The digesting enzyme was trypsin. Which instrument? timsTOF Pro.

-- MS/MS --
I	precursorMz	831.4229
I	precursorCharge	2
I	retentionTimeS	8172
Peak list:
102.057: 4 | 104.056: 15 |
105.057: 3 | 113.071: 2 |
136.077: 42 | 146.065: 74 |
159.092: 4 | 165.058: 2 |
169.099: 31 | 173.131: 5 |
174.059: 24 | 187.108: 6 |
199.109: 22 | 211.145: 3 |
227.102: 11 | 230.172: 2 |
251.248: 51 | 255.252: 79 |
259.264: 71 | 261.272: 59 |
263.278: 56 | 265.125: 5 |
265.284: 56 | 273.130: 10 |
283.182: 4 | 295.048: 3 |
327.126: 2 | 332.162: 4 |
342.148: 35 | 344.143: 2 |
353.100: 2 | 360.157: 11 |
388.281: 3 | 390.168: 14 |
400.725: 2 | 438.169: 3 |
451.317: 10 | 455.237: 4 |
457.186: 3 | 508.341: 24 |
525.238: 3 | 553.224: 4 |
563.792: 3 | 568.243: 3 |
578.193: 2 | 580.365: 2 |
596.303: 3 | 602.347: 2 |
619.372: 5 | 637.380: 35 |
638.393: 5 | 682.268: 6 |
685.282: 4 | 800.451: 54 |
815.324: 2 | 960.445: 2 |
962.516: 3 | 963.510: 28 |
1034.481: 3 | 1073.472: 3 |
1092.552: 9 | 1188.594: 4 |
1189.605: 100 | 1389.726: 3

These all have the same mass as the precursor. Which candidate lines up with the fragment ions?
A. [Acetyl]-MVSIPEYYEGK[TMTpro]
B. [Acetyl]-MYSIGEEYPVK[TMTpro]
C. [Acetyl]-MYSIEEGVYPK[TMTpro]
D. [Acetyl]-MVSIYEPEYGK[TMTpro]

(A)

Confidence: very strong
Explained peaks: [(451.317, "y1"), (508.341, "y2"), (637.380, "y3"), (800.451, "y4"), (963.510, "y5"), (1092.552, "y6"), (1189.605, "y7"), (1389.726, "y9"), (174.059, "b1"), (273.130, "b2"), (360.157, "b3"), (619.372, "y3-H2O"), (342.148, "b3-H2O"), (455.237, "b4-H2O"), (146.065, "a1"), (332.162, "a3"), (169.099, "VS-H2O internal"), (187.108, "VS internal"), (199.109, "PE-CO internal"), (211.145, "IP internal"), (227.102, "PE internal"), (390.168, "PEY internal"), (682.268, "PEYYE internal"), (136.077, "imm(Y)")]